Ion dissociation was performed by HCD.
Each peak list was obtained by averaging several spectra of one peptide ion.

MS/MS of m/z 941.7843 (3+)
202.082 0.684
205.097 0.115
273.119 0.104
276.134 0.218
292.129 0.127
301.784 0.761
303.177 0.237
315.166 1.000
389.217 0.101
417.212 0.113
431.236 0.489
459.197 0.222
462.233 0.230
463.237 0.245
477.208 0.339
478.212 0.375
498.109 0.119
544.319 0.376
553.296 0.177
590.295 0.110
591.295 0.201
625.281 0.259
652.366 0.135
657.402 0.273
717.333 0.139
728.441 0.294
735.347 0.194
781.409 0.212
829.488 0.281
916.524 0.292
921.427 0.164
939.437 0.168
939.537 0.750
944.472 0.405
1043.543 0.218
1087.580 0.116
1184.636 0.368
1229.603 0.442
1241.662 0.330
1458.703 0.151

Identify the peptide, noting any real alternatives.
VPLENVEY[+79.9663]VADLGCGPGNSTALLQQR
Match probability: 98%
Next best: none

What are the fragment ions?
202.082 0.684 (unassigned)
205.097 0.115 (unassigned)
273.119 0.104 (unassigned)
276.134 0.218 (unassigned)
292.129 0.127 (unassigned)
301.784 0.761 (unassigned)
303.177 0.237 (y(2))
315.166 1.000 (unassigned)
389.217 0.101 (unassigned)
417.212 0.113 (unassigned)
431.236 0.489 (y(3))
459.197 0.222 (unassigned)
462.233 0.230 (unassigned)
463.237 0.245 (unassigned)
477.208 0.339 (unassigned)
478.212 0.375 (unassigned)
498.109 0.119 (unassigned)
544.319 0.376 (y(4))
553.296 0.177 (b(5))
590.295 0.110 (unassigned)
591.295 0.201 (unassigned)
625.281 0.259 (unassigned)
652.366 0.135 (b(6))
657.402 0.273 (y(5))
717.333 0.139 (unassigned)
728.441 0.294 (y(6))
735.347 0.194 (unassigned)
781.409 0.212 (b(7))
829.488 0.281 (y(7))
916.524 0.292 (y(8))
921.427 0.164 (unassigned)
939.437 0.168 (unassigned)
939.537 0.750 (unassigned)
944.472 0.405 (unassigned)
1043.543 0.218 (unassigned)
1087.580 0.116 (y(10))
1184.636 0.368 (y(11))
1229.603 0.442 (unassigned)
1241.662 0.330 (y(12))
1458.703 0.151 (unassigned)